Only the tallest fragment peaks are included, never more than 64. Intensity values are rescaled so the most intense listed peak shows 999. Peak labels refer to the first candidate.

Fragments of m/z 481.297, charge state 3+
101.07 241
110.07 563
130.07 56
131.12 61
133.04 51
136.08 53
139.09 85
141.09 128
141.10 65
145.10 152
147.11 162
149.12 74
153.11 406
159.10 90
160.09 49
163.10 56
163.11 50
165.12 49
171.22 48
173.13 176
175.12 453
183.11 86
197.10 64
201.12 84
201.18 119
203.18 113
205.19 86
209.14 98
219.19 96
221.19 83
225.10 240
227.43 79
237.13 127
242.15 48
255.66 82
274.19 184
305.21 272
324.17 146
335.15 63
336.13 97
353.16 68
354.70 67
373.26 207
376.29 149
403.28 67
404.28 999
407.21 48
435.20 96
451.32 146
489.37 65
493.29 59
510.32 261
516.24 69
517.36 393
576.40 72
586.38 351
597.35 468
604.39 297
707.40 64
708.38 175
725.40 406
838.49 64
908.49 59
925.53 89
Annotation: 175.12 y1 +R; 274.19 y2 +V; 373.26 y3 +V; 510.32 y4 +H; 255.66 y4^2; 597.35 y5 +S; 725.40 y6 +Q; 838.49 y7 +I; 925.53 y8 +S; 404.28 b1 +[iTRAQ8plex]-V; 517.36 b2 +L; 604.39 b3 +S; 493.29 y4-NH3; 707.40 y6-H2O; 708.38 y6-NH3; 354.70 y6-NH3^2; 908.49 y8-NH3; 586.38 b3-H2O; 376.29 a1; 489.37 a2; 576.40 a3; 173.13 internal LS-CO; 183.11 internal LS-H2O; 197.10 internal SH-CO; 201.12 internal LS; 209.14 internal HV-CO; 225.10 internal SH; 237.13 internal HV; 242.15 internal IQ; 324.17 internal SHV; 335.15 internal QSH-H2O; 353.16 internal QSH; 101.07 Q immonium; 110.07 H immonium
Sequence: [iTRAQ8plex]-VLSIQSHVVR, 99%
Modifications: an iTRAQ 8-plex tag on the N-terminus | Calculated mass: 1440.8720 Da | Share of listed intensity explained: 70% | Cleavages seen: 9 of 9 | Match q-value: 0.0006 | Organism: Capra hircus | Measured neutral mass: 1440.869 Da | Order not fixed by the main ion series: none

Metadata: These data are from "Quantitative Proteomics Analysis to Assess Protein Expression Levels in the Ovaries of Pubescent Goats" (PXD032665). Sample species: Capra hircus. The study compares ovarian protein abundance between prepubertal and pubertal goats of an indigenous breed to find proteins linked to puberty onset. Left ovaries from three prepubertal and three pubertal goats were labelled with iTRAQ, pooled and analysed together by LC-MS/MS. Cleavage enzyme: trypsin. The mass spectrometer used for acquisition was Q Exactive HF.